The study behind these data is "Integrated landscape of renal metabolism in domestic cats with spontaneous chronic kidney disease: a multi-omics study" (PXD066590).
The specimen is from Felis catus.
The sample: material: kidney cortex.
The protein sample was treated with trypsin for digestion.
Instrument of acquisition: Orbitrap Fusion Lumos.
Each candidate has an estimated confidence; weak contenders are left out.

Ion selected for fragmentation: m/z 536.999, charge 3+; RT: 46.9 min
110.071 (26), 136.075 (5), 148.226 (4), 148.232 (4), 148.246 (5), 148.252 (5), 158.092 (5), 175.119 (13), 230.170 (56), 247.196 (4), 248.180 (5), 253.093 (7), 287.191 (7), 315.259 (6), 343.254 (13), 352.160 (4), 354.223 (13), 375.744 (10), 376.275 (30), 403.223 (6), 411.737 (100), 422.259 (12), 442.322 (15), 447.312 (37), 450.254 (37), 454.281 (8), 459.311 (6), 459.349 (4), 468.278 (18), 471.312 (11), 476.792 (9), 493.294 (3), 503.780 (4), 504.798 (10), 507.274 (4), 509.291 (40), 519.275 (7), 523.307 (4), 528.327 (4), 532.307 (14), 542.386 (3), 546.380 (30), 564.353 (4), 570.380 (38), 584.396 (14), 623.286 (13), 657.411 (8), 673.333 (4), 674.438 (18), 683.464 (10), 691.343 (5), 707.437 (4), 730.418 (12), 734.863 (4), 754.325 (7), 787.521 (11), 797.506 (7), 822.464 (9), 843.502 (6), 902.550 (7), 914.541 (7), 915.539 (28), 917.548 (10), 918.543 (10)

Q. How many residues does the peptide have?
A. 10 residues long.

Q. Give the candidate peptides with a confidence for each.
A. (tmt)-LVQHDLQVAK(tmt), near certain, 99%

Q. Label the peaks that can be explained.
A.
110.071	Imm-H
230.170	cleaved tag
253.093	internal HD
315.259	a(1)
343.254	b(1)
354.223	b(4)^2+
376.275	y(1)
403.223	b(5)-NH3^2+
411.737	b(5)^2+
442.322	b(2)
447.312	y(2)
468.278	b(6)^2+
523.307	b(7)-H2O^2+
532.307	b(7)^2+
542.386	a(3)
546.380	y(3)
570.380	b(3)
657.411	y(4)-NH3
674.438	y(4)
707.437	b(4)
787.521	y(5)
822.464	b(5)
902.550	y(6)

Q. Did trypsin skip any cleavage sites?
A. Zero missed sites.